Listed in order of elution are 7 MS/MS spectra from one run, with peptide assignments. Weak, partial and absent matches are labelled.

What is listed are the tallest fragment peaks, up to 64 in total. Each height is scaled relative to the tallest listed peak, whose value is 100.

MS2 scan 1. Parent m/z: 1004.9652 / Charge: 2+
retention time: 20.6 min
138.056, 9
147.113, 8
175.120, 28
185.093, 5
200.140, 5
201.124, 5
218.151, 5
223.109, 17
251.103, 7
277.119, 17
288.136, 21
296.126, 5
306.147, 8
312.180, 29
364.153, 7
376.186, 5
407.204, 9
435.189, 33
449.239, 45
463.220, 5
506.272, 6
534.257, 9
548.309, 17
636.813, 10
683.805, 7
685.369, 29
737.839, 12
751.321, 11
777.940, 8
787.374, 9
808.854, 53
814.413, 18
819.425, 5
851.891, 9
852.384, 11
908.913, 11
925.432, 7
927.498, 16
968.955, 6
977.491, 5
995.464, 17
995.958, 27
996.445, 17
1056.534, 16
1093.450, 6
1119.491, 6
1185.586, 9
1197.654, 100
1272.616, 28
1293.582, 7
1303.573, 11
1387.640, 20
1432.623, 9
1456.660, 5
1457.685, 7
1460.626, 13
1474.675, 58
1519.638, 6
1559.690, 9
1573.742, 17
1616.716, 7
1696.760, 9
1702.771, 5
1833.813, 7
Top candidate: ASFEVSDSEELEHVHHR at M+1
Match confidence: very strong
Matched intensity: 62% | Precursor neutral mass: 2007.916 Da (M+1 peak) | Order taken from the database: none
Fragment ions: 175.120 is y1+ | 277.119 is internal FE | 288.136 is b3-H2O+ | 306.147 is b3+ | 312.180 is y2+ | 364.153 is internal SFE | 376.186 is internal FEV | 435.189 is b4+ | 449.239 is y3+ | 463.220 is internal SFEV | 534.257 is b5+ | 548.309 is y4+ | 636.813 is y10++ | 685.369 is y5+ | 737.839 is y12++ | 787.374 is y13++ | 814.413 is y6+ | 851.891 is y14++ | 925.432 is y15++ | 927.498 is y7+ | 968.955 is y16++ | 995.464 is precursor-H2O++ | 995.958 is precursor-NH3++ | 1056.534 is y8+ | 1185.586 is y9+ | 1272.616 is y10+ | 1387.640 is y11+ | 1432.623 is a13+ | 1456.660 is y12-H2O+ | 1460.626 is b13+ | 1474.675 is y12+ | 1559.690 is b14+ | 1573.742 is y13+ | 1696.760 is b15+ | 1702.771 is y14+ | 1833.813 is b16+

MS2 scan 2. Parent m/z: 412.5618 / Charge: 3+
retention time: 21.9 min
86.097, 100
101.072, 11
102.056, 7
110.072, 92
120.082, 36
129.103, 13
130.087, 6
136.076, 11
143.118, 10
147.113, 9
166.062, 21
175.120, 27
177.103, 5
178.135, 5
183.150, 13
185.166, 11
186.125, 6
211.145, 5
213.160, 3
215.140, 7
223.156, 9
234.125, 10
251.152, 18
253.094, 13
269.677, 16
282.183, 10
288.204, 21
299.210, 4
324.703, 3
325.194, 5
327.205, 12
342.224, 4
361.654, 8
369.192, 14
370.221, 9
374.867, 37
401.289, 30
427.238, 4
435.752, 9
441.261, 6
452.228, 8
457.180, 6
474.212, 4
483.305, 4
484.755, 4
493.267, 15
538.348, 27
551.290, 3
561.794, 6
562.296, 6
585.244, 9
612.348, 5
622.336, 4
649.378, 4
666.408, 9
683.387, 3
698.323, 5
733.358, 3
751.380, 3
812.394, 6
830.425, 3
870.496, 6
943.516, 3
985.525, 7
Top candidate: IHDGFQHLLR
Match confidence: very strong
Matched intensity: 65% | Precursor neutral mass: 1234.664 Da | Order taken from the database: G4-F5
Fragment ions: 86.097 is imm. L/I | 101.072 is imm. Q | 110.072 is imm. H | 120.082 is imm. F | 175.120 is y1+ | 223.156 is a2+ | 251.152 is b2+ | 253.094 is internal HD | 269.677 is y4++ | 288.204 is y2+ | 325.194 is y5-NH3++ | 374.867 is y9+++ | 401.289 is y3+ | 427.238 is y7-NH3++ | 435.752 is y7++ | 484.755 is y8-NH3++ | 493.267 is y8++ | 538.348 is y4+ | 561.794 is y9++ | 562.296 is y9++ iso1 | 649.378 is y5-NH3+ | 666.408 is y5+ | 698.323 is b6+ | 870.496 is y7+ | 985.525 is y8+

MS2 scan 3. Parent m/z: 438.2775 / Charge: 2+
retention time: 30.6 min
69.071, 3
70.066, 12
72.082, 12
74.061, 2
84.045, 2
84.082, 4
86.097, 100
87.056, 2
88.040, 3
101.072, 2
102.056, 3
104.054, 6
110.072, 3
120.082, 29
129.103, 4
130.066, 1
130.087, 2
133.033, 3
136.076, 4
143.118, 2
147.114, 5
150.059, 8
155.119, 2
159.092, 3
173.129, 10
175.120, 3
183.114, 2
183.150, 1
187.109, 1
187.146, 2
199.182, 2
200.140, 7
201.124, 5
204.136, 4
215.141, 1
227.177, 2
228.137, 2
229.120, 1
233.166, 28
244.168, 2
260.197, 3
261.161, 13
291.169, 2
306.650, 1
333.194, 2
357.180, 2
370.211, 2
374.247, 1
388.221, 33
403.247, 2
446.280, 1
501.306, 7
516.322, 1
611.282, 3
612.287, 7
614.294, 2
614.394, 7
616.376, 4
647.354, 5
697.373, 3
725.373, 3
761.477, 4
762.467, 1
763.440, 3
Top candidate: IFILPSGK at M+1
Match confidence: very strong
Matched intensity: 64% | Precursor neutral mass: 874.540 Da (M+1 peak) | Order taken from the database: I1-F2
Fragment ions: 70.066 is imm. P | 84.082 is imm. K-NH3 | 86.097 is imm. L/I | 120.082 is imm. F | 129.103 is y1-H2O+ | 130.087 is y1-NH3+ | 147.114 is y1+ | 187.109 is y2-NH3+ | 199.182 is internal IL-CO | 204.136 is y2+ | 227.177 is internal IL | 233.166 is a2+ | 261.161 is b2+ | 291.169 is y3+ | 370.211 is y4-H2O+ | 374.247 is b3+ | 388.221 is y4+ | 501.306 is y5+ | 614.394 is y6+

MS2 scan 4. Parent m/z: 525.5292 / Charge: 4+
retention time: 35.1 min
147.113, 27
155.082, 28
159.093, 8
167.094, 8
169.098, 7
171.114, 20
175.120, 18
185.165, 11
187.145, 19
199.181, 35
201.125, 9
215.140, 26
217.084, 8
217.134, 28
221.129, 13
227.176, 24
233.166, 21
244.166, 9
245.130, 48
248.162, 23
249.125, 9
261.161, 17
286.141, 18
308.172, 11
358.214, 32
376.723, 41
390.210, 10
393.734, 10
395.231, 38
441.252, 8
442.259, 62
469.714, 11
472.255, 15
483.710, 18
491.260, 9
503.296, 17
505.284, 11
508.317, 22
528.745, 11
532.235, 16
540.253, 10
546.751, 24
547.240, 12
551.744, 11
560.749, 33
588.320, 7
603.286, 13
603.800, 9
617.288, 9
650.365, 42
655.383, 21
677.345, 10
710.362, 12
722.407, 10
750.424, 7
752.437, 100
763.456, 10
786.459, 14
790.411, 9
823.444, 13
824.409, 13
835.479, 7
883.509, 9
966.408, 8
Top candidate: GPSSEAM(ox)HLGHLIPFIFTK at M+1
Match confidence: very strong
Matched intensity: 34% | Precursor neutral mass: 2098.088 Da (M+1 peak) | Order taken from the database: G1-P2, S3-H11
Fragment ions: 147.113 is y1+ | 155.082 is b2+ | 248.162 is y2+ | 308.172 is internal HLG | 358.214 is internal IPF | 376.723 is y6++ | 395.231 is y3+ | 505.284 is internal PFIF | 508.317 is y4+ | 551.744 is b11-H2O++ | 560.749 is b11++ | 617.288 is b12++ | 655.383 is y5+ | 752.437 is y6+

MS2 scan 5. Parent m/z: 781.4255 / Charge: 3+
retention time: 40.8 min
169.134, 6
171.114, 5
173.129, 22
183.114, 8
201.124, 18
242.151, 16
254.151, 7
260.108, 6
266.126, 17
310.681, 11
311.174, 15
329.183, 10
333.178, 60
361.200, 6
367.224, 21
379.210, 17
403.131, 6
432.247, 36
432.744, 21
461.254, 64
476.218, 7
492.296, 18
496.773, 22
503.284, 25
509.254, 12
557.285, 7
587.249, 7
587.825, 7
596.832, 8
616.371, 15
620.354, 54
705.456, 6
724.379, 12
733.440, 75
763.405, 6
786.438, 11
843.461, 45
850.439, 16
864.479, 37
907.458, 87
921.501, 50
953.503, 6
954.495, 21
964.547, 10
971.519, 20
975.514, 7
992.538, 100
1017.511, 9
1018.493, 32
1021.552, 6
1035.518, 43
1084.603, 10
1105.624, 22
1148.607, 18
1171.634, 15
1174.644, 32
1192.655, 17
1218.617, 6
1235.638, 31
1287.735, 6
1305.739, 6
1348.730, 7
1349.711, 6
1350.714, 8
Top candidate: HQILQLMGALSLQGSM(ox)LAVGEK at M+2
Match confidence: very strong
Matched intensity: 92% | Precursor neutral mass: 2341.255 Da (M+2 peak) | Order taken from the database: H1-Q2, G20-K22
Fragment ions: 171.114 is internal AV | 173.129 is internal LS-CO | 183.114 is internal LS-H2O | 201.124 is internal LS | 242.151 is internal QI | 260.108 is internal MGA | 266.126 is b2+ | 310.681 is b5++ | 311.174 is internal SLQ-H2O | 329.183 is internal SLQ | 333.178 is y3+ | 361.200 is b3-H2O+ | 367.224 is b6++ | 379.210 is b3+ | 432.247 is y4+ | 432.744 is b7++ | 461.254 is b8++ | 492.296 is b4+ | 496.773 is b9++ | 503.284 is y5+ | 509.254 is y10-H2O++ | 587.825 is b11-H2O++ | 596.832 is b11++ | 616.371 is y6+ | 620.354 is b5+ | 733.440 is b6+ | 763.405 is y7+ | 786.438 is y8-CH4SO+ | 843.461 is y9-CH4SO+ | 850.439 is y8+ | 864.479 is b7+ | 907.458 is y9+ | 921.501 is b8+ | 964.547 is a9+ | 971.519 is y10-CH4SO+ | 975.514 is b9-NH3+ | 992.538 is b9+ | 1017.511 is y10-H2O+ | 1018.493 is y10-NH3+ | 1035.518 is y10+ | 1084.603 is y11-CH4SO+ | 1105.624 is b10+ | 1148.607 is y11+ | 1171.634 is y12-CH4SO+ | 1174.644 is b11-H2O+ | 1192.655 is b11+ | 1218.617 is y12-NH3+ | 1235.638 is y12+ | 1287.735 is b12-H2O+ | 1305.739 is b12+ | 1348.730 is y13+

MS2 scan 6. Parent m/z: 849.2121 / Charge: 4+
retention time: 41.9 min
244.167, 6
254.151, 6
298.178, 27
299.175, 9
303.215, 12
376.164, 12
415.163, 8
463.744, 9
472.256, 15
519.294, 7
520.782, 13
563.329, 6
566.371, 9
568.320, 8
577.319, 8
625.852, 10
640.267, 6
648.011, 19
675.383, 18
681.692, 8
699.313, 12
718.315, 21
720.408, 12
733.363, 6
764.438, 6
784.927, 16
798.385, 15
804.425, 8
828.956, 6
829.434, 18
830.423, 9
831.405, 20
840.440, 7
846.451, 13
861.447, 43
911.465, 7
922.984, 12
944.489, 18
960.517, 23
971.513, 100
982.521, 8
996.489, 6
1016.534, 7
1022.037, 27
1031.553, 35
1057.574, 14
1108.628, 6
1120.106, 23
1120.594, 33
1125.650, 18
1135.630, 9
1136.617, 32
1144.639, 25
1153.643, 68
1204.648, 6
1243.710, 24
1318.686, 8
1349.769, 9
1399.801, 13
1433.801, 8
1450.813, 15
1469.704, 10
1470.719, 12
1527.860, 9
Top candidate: QGLYDRLPPLPVTPGMEGAGVVIAVGEGVTDRK at M+2
Match confidence: very strong
Matched intensity: 71% | Precursor neutral mass: 3392.819 Da (M+2 peak) | Order taken from the database: Q1-L3, Y4-R6, G15-M16, G18-A19, G20-V21, G28-V29, T30-D31, R32-K33
Fragment ions: 298.178 is internal PVT | 299.175 is b3+ | 303.215 is y2+ | 463.744 is b8-NH3++ | 472.256 is b8++ | 519.294 is y4+ | 520.782 is b9++ | 568.320 is b10-H2O++ | 577.319 is b10++ | 625.852 is b11++ | 648.011 is y20+++ | 675.383 is y6+ | 681.692 is y21+++ | 733.363 is b6+ | 764.438 is y16++ | 804.425 is y7+ | 828.956 is y17++ | 829.434 is b7-NH3+ | 846.451 is b7+ | 861.447 is y8+ | 922.984 is y19++ | 960.517 is y9+ | 971.513 is y20++ | 1016.534 is b20-H2O++ | 1022.037 is y21++ | 1031.553 is y10+ | 1120.106 is y23++ | 1125.650 is a10+ | 1135.630 is b10-H2O+ | 1136.617 is b10-NH3+ | 1144.639 is y11+ | 1153.643 is b10+ | 1243.710 is y12+ | 1349.769 is b12+ | 1399.801 is y14+ | 1433.801 is b13-NH3+ | 1450.813 is b13+ | 1527.860 is y16+

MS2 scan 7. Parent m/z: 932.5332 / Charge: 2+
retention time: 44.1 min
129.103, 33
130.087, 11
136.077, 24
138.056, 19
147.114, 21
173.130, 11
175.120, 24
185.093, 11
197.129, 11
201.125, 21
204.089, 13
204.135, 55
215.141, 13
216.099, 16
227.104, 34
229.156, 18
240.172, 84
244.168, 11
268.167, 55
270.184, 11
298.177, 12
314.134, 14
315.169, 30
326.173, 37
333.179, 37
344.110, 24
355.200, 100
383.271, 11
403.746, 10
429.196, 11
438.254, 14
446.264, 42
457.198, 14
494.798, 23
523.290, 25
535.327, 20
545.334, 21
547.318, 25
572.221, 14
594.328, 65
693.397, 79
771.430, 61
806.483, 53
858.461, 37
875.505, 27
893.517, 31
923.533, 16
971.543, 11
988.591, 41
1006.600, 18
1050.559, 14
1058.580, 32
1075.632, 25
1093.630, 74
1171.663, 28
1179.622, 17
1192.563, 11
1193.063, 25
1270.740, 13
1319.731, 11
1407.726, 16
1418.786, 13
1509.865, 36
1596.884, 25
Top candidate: AT(-h2o)LSPAAVLSLSPEVIEGK
Match confidence: moderate
Competing matches: ATLS(-h2o)PAAVLSLSPEVIEGK (very weak)
The doubt is over which residue is modified.
Precursor neutral mass: 1863.052 Da
Fragment ions, assuming the first: 129.103 is y1-H2O+ | 130.087 is y1-NH3+ | 147.114 is y1+ | 173.130 is internal LS-CO | 185.093 is internal SP | 197.129 is internal T(-h2o)L | 201.125 is internal LS | 204.135 is y2+ | 227.104 is internal PE | 240.172 is a3+ | 268.167 is b3+ | 298.177 is internal LSP | 314.134 is internal SPE | 315.169 is y3-H2O+ | 326.173 is internal PEV | 333.179 is y3+ | 355.200 is b4+ | 446.264 is y4+ | 523.290 is b6+ | 545.334 is y5+ | 594.328 is b7+ | 693.397 is b8+ | 771.430 is y7+ | 806.483 is b9+ | 858.461 is y8+ | 875.505 is b10-H2O+ | 893.517 is b10+ | 923.533 is precursor-H2O++ | 971.543 is y9+ | 988.591 is b11-H2O+ | 1006.600 is b11+ | 1058.580 is y10+ | 1093.630 is b12+ | 1171.663 is y11+ | 1270.740 is y12+ | 1319.731 is b14+ | 1418.786 is b15+ | 1509.865 is y15+ | 1596.884 is y16+

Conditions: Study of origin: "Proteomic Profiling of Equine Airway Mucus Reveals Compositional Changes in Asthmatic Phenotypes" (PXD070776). Sample: Equus caballus. The study asks how the protein composition of airway mucus changes in equine asthma. Mucus was isolated from bronchoalveolar lavage fluid of healthy horses and of horses with mild to moderate or severe asthma, mostly in technical triplicate, and quantified by label-free proteomics. Conditions of this sample: material: airway mucus from bronchoalveolar lavage fluid; extract: Alcian Blue precipitated mucus pellet, FASP tryptic digest. For digestion, trypsin was used. Which instrument and fragmentation? Q Exactive HF and HCD.